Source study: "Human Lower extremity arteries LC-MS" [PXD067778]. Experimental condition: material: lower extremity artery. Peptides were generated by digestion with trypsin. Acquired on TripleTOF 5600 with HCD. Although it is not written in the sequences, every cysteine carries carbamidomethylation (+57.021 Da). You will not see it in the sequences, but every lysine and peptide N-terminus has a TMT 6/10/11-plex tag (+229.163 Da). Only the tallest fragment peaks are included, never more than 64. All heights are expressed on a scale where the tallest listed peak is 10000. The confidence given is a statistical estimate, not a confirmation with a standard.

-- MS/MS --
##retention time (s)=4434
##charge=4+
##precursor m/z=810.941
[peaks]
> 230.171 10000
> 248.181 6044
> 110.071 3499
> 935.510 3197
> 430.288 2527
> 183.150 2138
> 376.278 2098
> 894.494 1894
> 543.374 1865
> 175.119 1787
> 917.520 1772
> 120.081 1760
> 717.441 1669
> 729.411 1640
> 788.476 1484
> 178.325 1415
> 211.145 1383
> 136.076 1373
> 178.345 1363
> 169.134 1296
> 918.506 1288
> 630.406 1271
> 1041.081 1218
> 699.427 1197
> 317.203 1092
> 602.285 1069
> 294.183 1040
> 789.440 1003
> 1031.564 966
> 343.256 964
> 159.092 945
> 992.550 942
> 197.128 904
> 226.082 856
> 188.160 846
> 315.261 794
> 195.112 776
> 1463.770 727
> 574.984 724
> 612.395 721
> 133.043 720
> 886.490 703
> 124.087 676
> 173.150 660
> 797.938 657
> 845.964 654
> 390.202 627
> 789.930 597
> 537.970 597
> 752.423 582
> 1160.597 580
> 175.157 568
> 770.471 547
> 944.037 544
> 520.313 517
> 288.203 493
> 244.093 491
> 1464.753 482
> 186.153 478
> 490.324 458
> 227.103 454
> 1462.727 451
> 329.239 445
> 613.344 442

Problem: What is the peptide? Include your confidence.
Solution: SLLSSAENEPPVPLVSNWRPPQPINNR
Reliability: 0.99

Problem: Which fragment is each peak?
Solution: 159.092 [immonium W], 175.119 [y1], 230.171 [tag ion], 294.183 [PPV internal], 317.203 [b1], 430.288 [b2], 543.374 [b3], 612.395 [b4-H2O], 613.344 [y5], 630.406 [b4], 699.427 [b5-H2O], 717.441 [b5], 770.471 [b6-H2O], 788.476 [b6], 845.964 [y14++], 894.494 [y15++], 917.520 [b7], 935.510 [y8], 944.037 [y16++], 992.550 [y17++], 1031.564 [b8], 1041.081 [y18++], 1160.597 [b9]

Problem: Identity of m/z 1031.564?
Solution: The ion observed at m/z 1031.564 is b8. It represents the first 8 residues (SLLSSAEN), charge 1+.

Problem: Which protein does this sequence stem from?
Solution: Carbonic anhydrase 3 (CA3, P07451), residues 227 to 253.